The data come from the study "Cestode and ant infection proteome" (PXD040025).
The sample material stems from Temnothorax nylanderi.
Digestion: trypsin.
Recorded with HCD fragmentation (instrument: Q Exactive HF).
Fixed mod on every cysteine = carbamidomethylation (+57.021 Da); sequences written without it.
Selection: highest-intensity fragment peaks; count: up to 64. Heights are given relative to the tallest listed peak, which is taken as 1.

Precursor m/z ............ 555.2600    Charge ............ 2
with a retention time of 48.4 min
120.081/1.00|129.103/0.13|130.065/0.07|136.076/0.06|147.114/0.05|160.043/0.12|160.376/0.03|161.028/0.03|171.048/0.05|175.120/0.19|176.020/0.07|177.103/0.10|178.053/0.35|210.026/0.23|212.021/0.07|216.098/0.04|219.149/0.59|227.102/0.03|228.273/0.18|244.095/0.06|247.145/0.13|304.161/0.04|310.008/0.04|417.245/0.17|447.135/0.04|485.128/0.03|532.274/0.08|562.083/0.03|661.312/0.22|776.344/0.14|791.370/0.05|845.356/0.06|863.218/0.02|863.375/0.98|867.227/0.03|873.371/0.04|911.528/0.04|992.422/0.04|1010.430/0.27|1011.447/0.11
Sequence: VFSDEDLER
Reliability: very high, 99%
PTMs: none
Calculated mass: 1108.5037 Da
Share of listed intensity explained: 66%
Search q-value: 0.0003
Observed mass: 1108.505 Da
Interpreted peaks: 120.081 = F immonium, 175.120 = y1, 219.149 = a2, 247.145 = b2, 304.161 = y2, 417.245 = y3, 447.135 = internal-SDED, 532.274 = y4, 661.312 = y5, 776.344 = y6, 845.356 = y7-H2O, 863.375 = y7, 992.422 = y8-H2O, 1010.430 = y8